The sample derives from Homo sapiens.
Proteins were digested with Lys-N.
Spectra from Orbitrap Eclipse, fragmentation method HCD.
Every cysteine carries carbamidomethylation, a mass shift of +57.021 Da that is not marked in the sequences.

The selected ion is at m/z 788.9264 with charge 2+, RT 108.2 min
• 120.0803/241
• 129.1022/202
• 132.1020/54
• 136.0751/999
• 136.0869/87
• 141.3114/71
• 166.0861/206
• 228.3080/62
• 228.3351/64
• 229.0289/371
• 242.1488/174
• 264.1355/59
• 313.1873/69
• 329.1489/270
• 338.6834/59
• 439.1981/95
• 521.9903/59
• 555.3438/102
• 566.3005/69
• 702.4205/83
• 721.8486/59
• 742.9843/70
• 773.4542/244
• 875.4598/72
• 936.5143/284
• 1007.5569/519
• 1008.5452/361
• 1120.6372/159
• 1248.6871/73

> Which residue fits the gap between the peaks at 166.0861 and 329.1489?
Gap of 163.0628 observed, consistent with residue mass 163.0633 for tyrosine (Y).

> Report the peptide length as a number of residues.
Peptide length = 13 residues.

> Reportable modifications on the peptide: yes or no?
No modifications to list.

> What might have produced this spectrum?
KALEIFAYALQYF (probable)

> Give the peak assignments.
166.0861 (y1), 329.1489 (y2), 555.3438 (b5), 702.4205 (b6), 773.4542 (b7), 936.5143 (b8), 1007.5569 (b9), 1120.6372 (b10), 1248.6871 (b11), 439.1981 (y3-H2O), 242.1488 (LQ internal), 313.1873 (ALQ internal), 120.0803 (imm. F), 136.0751 (imm. Y)

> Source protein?
Heat shock 70 kDa protein 12A (HSPA12A, O43301), residues 164 to 176.

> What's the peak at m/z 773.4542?
m/z 773.4542 represents b7, namely the first 7 residues (KALEIFA), charge 1+.

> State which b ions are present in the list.
b5, b6, b7, b8, b9, b10 and b11.